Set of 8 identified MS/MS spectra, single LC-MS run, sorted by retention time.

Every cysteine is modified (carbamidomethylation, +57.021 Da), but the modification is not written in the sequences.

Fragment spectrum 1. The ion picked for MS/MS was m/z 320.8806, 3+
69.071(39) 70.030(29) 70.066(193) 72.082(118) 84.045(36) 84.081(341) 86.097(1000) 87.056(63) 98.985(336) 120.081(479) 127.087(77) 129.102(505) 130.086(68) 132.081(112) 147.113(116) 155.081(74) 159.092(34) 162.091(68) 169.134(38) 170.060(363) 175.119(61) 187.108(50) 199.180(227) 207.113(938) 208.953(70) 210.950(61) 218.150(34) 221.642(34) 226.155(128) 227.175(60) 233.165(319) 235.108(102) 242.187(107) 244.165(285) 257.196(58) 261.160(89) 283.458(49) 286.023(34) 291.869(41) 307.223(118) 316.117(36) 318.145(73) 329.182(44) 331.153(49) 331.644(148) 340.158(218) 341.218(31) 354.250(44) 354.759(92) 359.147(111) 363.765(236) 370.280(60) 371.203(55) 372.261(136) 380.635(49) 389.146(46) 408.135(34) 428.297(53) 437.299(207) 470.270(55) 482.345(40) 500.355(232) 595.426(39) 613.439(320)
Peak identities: P immonium 70.066, K-NH3 immonium 84.081, L/I immonium 86.097, F immonium 120.081, y1-H2O 129.102, y1-NH3 130.086, y1 147.113, int. IL-CO 199.180, a2 207.113, y2-H2O 226.155, int. IL 227.175, int. FI-CO 233.165, b2 235.108, int. LK 242.187, y2 244.165, int. KK 257.196, int. FI 261.160, y7+++ 291.869, y5++ 307.223, y3-H2O 354.250, y6++ 363.765, int. LKK 370.280, y3 372.261, y7++ 437.299, y4-H2O 482.345, y4 500.355, y5 613.439
Peptide matches:
1. SFILKKPK (0.99)

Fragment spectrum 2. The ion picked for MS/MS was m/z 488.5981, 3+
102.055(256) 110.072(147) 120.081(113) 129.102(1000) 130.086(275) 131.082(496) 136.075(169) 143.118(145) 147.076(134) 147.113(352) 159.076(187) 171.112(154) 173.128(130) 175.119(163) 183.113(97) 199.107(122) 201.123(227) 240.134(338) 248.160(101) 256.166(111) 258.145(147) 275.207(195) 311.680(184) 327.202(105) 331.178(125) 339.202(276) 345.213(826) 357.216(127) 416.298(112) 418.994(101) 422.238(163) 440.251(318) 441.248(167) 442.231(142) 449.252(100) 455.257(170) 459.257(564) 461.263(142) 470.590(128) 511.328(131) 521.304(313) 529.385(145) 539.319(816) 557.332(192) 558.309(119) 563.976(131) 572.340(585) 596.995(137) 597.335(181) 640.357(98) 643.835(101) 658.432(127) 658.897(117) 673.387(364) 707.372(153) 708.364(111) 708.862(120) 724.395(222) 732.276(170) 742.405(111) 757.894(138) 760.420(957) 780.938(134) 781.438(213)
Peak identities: a1 102.055, y1-H2O 129.102, y1-NH3 130.086, y1 147.113, int. PT-CO 171.112, int. VT-CO 173.128, int. VT-H2O 183.113, int. PT 199.107, int. VT 201.123, b2-H2O 240.134, y2 248.160, b2 258.145, y3-H2O 327.202, b3-H2O 339.202, y3 345.213, b3 357.216, b4-H2O 440.251, y4-H2O 441.248, y4-NH3 442.231, y4 459.257, b5-H2O 539.319, b5 557.332, y5 572.340, y6 673.387, y7-H2O 742.405, y7 760.420
Peptide matches:
1. EKVTVM(ox)STINPTK (0.99)

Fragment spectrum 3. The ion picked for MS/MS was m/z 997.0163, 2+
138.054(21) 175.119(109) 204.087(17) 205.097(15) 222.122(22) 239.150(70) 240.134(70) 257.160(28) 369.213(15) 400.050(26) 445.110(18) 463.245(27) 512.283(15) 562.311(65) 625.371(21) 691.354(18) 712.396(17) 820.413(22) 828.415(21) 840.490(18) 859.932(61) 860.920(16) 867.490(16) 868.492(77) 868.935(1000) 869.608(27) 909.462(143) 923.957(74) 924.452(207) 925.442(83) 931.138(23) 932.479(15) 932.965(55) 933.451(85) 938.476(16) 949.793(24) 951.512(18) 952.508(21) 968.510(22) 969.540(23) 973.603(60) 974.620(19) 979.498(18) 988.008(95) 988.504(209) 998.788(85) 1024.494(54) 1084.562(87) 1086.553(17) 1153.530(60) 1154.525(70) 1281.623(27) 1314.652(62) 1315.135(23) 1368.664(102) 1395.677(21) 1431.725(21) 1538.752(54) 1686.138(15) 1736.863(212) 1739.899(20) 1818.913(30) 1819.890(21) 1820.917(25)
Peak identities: y1 175.119, b2-H2O 239.150, b2-NH3 240.134, b2 257.160, int. PTGL 369.213, y3 463.245, b5 512.283, y4 562.311, b6 625.371, y5 691.354, b7 712.396, y14++ 820.413, b8 840.490, y15-H2O++ 859.932, y15++ 868.935, y7 909.462, y16-H2O++ 923.957, y16-NH3++ 924.452, y16++ 932.965, b9-H2O 951.512, b9-NH3 952.508, b9 969.540, p-H2O++ 988.008, p-NH3++ 988.504, y8 1024.494, b10 1084.562, y9 1153.530, y9 isotope 1154.525, y10 1281.623, y11 1368.664, b13 1431.725, y13 1538.752, y15 1736.863, b16 1818.913
Peptide matches:
1. KQPTGLSKEDFAEVCKR (0.99)

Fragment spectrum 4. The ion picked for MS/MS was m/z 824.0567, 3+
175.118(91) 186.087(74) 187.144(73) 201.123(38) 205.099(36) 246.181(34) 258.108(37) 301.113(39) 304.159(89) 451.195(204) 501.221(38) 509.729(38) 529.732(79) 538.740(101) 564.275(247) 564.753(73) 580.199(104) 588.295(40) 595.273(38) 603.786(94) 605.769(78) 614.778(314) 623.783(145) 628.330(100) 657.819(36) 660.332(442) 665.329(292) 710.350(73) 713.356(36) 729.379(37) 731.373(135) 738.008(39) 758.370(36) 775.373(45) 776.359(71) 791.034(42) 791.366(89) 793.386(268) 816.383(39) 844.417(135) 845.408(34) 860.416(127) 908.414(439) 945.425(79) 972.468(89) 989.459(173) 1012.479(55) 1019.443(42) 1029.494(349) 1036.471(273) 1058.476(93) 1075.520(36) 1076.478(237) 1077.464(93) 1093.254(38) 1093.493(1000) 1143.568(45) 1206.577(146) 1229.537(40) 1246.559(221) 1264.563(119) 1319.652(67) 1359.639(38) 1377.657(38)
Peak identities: y1 175.118, int. GQ 186.087, a2 205.099, int. QE 258.108, int. GQD 301.113, y2 304.159, y3 451.195, y8-H2O++ 509.729, b9++ 538.740, y4 564.275, y10-NH3++ 595.273, y10++ 603.786, b11-H2O++ 623.783, y5 665.329, b6-H2O 713.356, b6 731.373, y6-H2O 775.373, y6-NH3 776.359, y6 793.386, y7-CH4SO 844.417, b7 860.416, y7 908.414, b17-NH3++ 945.425, y8-CH4SO 972.468, b8 989.459, y8-NH3 1019.443, y9-CH4SO 1029.494, y8 1036.471, b9-H2O 1058.476, b9 1076.478, y9 1093.493, y10 1206.577, b11-H2O 1246.559, b11 1264.563, b12-H2O 1359.639, b12 1377.657
Peptide matches:
1. MTQEKLEESSTIGQDQTLM(ox)ER (0.99)

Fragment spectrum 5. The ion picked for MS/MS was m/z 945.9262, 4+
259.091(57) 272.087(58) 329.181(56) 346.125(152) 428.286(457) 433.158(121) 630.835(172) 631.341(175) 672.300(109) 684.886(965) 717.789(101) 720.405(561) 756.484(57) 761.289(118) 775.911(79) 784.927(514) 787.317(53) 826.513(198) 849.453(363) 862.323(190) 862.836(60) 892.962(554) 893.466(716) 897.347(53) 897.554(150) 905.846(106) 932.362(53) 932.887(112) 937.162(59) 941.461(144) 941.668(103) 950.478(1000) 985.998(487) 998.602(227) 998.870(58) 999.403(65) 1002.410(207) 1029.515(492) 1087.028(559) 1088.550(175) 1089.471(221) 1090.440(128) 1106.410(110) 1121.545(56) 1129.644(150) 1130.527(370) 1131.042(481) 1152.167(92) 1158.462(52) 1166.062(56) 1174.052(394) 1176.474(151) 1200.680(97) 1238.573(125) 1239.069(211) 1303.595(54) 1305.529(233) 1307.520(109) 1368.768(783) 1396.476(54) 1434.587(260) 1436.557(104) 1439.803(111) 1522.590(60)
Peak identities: int. EE 259.091, b3 329.181, int. SEE 346.125, y4 428.286, int. ESSE 433.158, b6 672.300, y14++ 684.886, b13++ 717.789, y15++ 720.405, b14++ 761.289, y16-H2O++ 775.911, y16++ 784.927, y8 826.513, y17++ 849.453, b16++ 862.323, y18++ 892.962, y18++ isotope 893.466, b17-NH3++ 897.347, y9 897.554, b17++ 905.846, b18-H2O++ 932.362, y19-H2O++ 941.461, p-NH3++++ 941.668, y19++ 950.478, y20++ 985.998, y10 998.602, b19++ 998.870, b9 1002.410, y21++ 1029.515, y22++ 1087.028, b10 1089.471, y23-H2O++ 1121.545, y11 1129.644, y23++ 1130.527, b11-H2O 1158.462, y24++ 1174.052, b11 1176.474, y12 1200.680, y25++ 1238.573, y25++ isotope 1239.069, b12 1305.529, y14 1368.768, b13 1434.587, y15 1439.803
Peptide matches:
1. AEKPMDNSESSEESSDSADSEEAPAAMTAAQAKPALK (0.99)

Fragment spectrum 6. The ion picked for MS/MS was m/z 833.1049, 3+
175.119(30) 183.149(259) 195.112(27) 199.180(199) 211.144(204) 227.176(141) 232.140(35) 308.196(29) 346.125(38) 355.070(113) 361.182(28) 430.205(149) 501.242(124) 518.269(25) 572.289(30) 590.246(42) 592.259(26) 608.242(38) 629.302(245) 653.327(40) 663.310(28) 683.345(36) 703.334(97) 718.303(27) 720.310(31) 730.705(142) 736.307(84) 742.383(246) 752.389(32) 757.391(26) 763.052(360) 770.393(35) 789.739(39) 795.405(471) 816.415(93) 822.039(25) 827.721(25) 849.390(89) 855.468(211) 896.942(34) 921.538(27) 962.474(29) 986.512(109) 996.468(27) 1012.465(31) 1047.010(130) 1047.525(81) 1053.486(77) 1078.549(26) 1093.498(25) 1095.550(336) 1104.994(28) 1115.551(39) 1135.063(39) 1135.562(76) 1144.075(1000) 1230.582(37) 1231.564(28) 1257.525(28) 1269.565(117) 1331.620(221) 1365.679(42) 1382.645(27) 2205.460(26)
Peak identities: y1 175.119, a2 183.149, b2 211.144, b3 308.196, y5 653.327, y19+++ 730.705, y6 752.389, y20+++ 763.052, y21+++ 795.405, y8 996.468, y18++ 1047.010, y9 1053.486, y19++ 1095.550, y20-H2O++ 1135.063, y20-NH3++ 1135.562, y20++ 1144.075, y11 1269.565, y12 1382.645
Peptide matches:
1. LPPPPDIKKEISEGDEVEVYSR (0.90)

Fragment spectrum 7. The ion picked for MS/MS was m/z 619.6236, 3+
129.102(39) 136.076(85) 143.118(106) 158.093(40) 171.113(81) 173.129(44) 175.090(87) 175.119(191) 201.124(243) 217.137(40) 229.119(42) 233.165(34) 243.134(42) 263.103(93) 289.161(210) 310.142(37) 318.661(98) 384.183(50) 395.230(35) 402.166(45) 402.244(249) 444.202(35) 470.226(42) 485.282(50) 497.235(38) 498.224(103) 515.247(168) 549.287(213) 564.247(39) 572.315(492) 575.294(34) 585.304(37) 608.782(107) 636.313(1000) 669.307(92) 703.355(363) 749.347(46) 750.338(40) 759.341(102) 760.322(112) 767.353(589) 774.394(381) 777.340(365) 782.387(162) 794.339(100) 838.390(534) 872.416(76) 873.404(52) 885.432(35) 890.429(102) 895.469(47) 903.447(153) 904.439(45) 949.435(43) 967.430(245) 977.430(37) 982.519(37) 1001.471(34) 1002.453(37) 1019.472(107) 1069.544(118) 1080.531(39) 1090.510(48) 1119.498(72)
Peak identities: y1-NH3 158.093, a2 173.129, y1 175.119, b2 201.124, int. DL 229.119, int. LE 243.134, int. FD 263.103, y2 289.161, y5-NH3++ 310.142, y5++ 318.661, y6++ 384.183, int. SENA 402.166, y3 402.244, b4 444.202, y4-CH4SO 485.282, b5-H2O 497.235, b5-NH3 498.224, b5 515.247, y4 549.287, y5-CH4SO 572.315, y5 636.313, y6-CH4SO 703.355, y6-H2O 749.347, y6-NH3 750.338, b7-H2O 759.341, b7-NH3 760.322, y6 767.353, y7-CH4SO 774.394, b7 777.340, y7 838.390, b8-H2O 872.416, b8-NH3 873.404, b8 890.429, y8-H2O 949.435, y8 967.430, b9-H2O 1001.471, b9-NH3 1002.453, b9 1019.472, y9 1080.531, b10 1090.510
Peptide matches:
1. LSENAFDLEAMSM(ox)LNR (0.99)

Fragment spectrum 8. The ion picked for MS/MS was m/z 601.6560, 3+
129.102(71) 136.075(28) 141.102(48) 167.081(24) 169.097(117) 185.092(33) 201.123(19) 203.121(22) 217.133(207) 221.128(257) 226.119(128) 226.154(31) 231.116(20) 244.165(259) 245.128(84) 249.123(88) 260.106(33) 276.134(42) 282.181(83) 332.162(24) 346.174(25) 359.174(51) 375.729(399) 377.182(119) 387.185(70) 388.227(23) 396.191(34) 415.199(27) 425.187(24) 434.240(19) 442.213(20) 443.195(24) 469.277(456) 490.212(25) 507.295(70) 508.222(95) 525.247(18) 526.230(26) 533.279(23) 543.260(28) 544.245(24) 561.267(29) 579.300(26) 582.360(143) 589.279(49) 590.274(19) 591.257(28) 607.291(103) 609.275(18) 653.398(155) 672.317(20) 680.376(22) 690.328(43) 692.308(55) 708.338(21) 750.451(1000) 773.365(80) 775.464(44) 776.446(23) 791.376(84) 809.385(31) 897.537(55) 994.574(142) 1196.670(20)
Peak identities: y1-H2O 129.102, int. PA-CO 141.102, int. PA 169.097, int. VT 201.123, int. PF-CO 217.133, a2 221.128, int. PQ 226.119, y2-H2O 226.154, b2-H2O 231.116, y2 244.165, int. PF 245.128, b2 249.123, int. QM 260.106, int. FQ 276.134, int. PAL 282.181, int. MVT 332.162, int. TPF 346.174, b3-H2O 359.174, y7++ 375.729, b3 377.182, y4 469.277, b4-H2O 490.212, int. PALPQ 507.295, b4 508.222, a5 579.300, y5 582.360, b5-H2O 589.279, b5 607.291, y6 653.398, b6-H2O 690.328, b6 708.338, y7 750.451, b7-H2O 791.376, b7 809.385, y9 994.574, y11 1196.670
Peptide matches:
1. TFQMVTTPFPALPQPK (0.99)

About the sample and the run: This one is from Homo sapiens. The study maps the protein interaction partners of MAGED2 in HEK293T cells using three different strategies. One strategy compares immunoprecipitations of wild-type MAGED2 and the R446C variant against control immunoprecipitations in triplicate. The digest was prepared with trypsin. Which fragmentation method? HCD.